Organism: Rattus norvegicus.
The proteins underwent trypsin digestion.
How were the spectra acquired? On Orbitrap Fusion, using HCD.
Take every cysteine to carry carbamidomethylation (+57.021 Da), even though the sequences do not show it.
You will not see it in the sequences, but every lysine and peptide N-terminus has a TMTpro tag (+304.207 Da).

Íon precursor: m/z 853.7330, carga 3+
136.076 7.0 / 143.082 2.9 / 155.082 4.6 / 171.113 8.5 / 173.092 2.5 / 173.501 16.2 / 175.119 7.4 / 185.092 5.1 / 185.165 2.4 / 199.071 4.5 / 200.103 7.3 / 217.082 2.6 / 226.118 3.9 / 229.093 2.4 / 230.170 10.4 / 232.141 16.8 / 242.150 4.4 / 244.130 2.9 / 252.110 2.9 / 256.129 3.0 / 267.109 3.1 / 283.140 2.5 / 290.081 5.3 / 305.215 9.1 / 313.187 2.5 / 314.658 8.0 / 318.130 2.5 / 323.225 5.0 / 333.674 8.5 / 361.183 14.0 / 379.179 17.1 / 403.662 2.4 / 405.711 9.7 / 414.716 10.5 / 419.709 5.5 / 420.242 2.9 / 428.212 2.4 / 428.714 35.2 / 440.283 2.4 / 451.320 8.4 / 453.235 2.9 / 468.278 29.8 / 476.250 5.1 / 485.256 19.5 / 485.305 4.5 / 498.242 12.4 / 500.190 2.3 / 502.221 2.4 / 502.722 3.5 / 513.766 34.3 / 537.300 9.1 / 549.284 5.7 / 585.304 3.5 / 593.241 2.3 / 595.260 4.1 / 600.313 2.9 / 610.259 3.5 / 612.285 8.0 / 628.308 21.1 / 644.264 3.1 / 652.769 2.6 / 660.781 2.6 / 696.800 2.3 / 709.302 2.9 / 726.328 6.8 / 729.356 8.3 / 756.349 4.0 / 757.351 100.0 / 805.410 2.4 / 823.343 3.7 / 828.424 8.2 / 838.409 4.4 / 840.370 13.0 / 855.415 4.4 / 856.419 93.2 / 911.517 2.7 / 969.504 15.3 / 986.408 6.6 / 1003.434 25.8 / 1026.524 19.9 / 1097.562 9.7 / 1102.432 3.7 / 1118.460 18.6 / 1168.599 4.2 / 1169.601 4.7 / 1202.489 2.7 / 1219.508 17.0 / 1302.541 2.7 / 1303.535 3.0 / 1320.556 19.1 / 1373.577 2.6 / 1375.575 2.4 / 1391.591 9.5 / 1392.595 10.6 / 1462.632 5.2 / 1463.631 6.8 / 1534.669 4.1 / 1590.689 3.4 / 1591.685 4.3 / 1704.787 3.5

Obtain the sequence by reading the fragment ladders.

The neutral mass calculated from the precursor m/z 853.7330 and charge 3+ is 2558.177 Da.

The y series goes from the C-terminus, and its starting value is water plus a proton (19.018):
y1 175.119: +156.101 = R
y2 232.141: +57.022 = G
y3 361.183: +129.042 = E
y4 498.242: +137.059 = H
y5 612.285: +114.043 = N
y6 726.328: +114.043 = N
y7 840.370: +114.042 = N
y8 1003.434: +163.064 = Y
y9 1118.460: +115.026 = D
y10 1219.508: +101.048 = T
y11 1320.556: +101.048 = T
y12 1391.591: +71.035 = A
y13 1462.632: +71.041 = A
y? 1590.689: +128.057 = a mass that would fit Q, or A + G
The last y ion falls 968.50 short of MH+, which corresponds to a stretch that the mass alone does not identify

b-ion ladder, read starting at the N-terminus, from a single proton (1.007):
b1 468.278: +467.271 = Y with the terminal +304.21
b2 628.308: +160.030 = C(+57.02)
b3 757.351: +129.043 = E
b4 856.419: +99.068 = V
b5 969.504: +113.085 = L/I
b6 1026.524: +57.020 = G
b7 1097.562: +71.038 = A
b8 1168.599: +71.037 = A

Peptide: YCEVLGAAATTDYNNNHEGR | calculated mass: 2558.178 Da. Caveat: nothing in these steps tells L from I.

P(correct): 99%
Peak labels:
175.119 y1
232.141 y2
361.183 y3
498.242 y4
612.285 y5
726.328 y6
840.370 y7
1003.434 y8
502.221 y8²⁺
1118.460 y9
1219.508 y10
610.259 y10²⁺
1320.556 y11
660.781 y11²⁺
1391.591 y12
1462.632 y13
1590.689 y15
468.278 b1
628.308 b2
757.351 b3
856.419 b4
969.504 b5
1026.524 b6
1097.562 b7
1168.599 b8
595.260 y5-NH3
709.302 y6-NH3
823.343 y7-NH3
986.408 y8-NH3
1202.489 y10-NH3
1302.541 y11-H2O
1303.535 y11-NH3
1373.577 y12-H2O
838.409 b4-H2O
440.283 a1
600.313 a2
729.356 a3
828.424 a4
143.082 int AA
155.082 int AT-H2O
171.113 int LG
173.092 int AT
199.071 int TD-H2O
200.103 int GAA
217.082 int TD
226.118 int AAT-H2O
229.093 int NN
242.150 int LGA
244.130 int AAT
252.110 int NH
267.109 int HE
290.081 int CE
313.187 int LGAA
318.130 int TTD
136.076 immonium Y
305.215 tag ion
1169.601 b8+i
1392.595 y12+i
1463.631 y13+i
1591.685 y15+i